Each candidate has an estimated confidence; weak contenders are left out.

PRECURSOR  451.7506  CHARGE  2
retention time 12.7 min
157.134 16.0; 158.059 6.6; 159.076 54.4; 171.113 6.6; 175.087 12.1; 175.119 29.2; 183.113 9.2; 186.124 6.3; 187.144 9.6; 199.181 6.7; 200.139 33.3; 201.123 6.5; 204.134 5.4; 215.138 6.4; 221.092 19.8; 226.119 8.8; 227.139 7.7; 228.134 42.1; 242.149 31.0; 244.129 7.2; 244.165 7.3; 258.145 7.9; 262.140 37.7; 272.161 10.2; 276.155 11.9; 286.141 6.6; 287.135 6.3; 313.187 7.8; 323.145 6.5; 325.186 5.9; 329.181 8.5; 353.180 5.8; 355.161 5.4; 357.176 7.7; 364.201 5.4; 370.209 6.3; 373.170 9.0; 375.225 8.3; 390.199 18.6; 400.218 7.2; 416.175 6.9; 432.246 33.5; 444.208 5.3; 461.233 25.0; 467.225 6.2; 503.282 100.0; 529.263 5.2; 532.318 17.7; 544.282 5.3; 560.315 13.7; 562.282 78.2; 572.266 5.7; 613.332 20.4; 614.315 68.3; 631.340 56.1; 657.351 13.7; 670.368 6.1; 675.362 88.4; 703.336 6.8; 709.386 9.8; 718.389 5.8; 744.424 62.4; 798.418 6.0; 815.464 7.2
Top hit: SALQAGIDK (0.99)
PTMs: none | Chemical formula: C38H67N11O14 | Calculated mass: 901.4869 Da | Precursor mass error: -0.3 ppm | Explained intensity: 47% | Bond coverage: 7 of 8 | Precursor neutral mass: 901.487 Da | Order taken from the database: D8-K9
Identified fragments:
mz,ion
159.076,b2
171.113,internal-GI
242.149,internal-LQ
244.129,y2-H2O
244.165,a3
262.140,y2
272.161,b3
286.141,internal-GID
313.187,internal-ALQ
357.176,internal-AGID
364.201,y7-NH3²⁺
370.209,internal-LQAG
375.225,y3
400.218,b4
432.246,y4
503.282,y5
613.332,y6-H2O
614.315,y6-NH3
631.340,y6
744.424,y7
815.464,y8

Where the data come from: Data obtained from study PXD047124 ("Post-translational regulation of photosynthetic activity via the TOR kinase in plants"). The sample analysed here came from Nicotiana benthamiana. The enzyme used for digestion was trypsin. Instrument: Q Exactive; fragmentation: HCD.